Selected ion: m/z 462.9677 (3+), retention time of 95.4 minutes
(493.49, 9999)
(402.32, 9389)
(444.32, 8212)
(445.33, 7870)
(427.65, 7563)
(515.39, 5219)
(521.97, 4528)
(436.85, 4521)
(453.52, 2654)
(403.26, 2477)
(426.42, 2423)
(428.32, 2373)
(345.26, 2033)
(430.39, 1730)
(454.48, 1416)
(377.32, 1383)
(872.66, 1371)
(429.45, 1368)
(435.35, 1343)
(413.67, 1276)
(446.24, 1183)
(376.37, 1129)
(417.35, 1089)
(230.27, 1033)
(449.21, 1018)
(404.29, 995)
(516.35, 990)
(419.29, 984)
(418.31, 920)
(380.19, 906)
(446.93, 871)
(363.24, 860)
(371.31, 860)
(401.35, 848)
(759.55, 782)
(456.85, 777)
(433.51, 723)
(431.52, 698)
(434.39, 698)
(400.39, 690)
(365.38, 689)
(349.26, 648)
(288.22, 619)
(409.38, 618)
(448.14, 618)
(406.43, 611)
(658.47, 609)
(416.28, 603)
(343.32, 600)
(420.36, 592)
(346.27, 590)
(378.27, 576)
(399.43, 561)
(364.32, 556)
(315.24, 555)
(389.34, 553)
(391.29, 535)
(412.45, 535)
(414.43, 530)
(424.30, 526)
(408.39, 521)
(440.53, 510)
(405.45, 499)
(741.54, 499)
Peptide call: (tmt)-TTLLTLIGGLR [0.99]
Mods: a TMT 6/10/11-plex tag on the N-terminus
Chemical formula: C60[13C]4H116N15[15N]O17
Error: +0.3 ppm
Intensity explained: 41%
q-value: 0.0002
Protein match: ATPase (Synpcc7942_0564, Q31QS3)
Residues: 50-60
Protein's organism: Synechococcus elongatus
Assigned peaks:
- y2, 288.22
- y3, 345.26
- y4, 402.32
- y5, 515.39
- y7++, 365.38
- b4, 658.47
- b5, 759.55
- b5++, 380.19
- b6, 872.66
- b6++, 436.85
- b7++, 493.49
- b8++, 521.97
- b5-H2O, 741.54
- b5-H2O++, 371.31
- y4 M+1, 403.26
- y5 M+1, 516.35

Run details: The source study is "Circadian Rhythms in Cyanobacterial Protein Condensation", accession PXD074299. The sample material stems from Synechococcus elongatus PCC 7942 = FACHB-805. Experimental condition: strain: PCC 7942; time: dusk; extract: insoluble pellet fraction. Proteins were subjected to digestion with trypsin. Setup: Orbitrap Fusion Lumos, CID. Fragment tolerance: 0.5 m/z.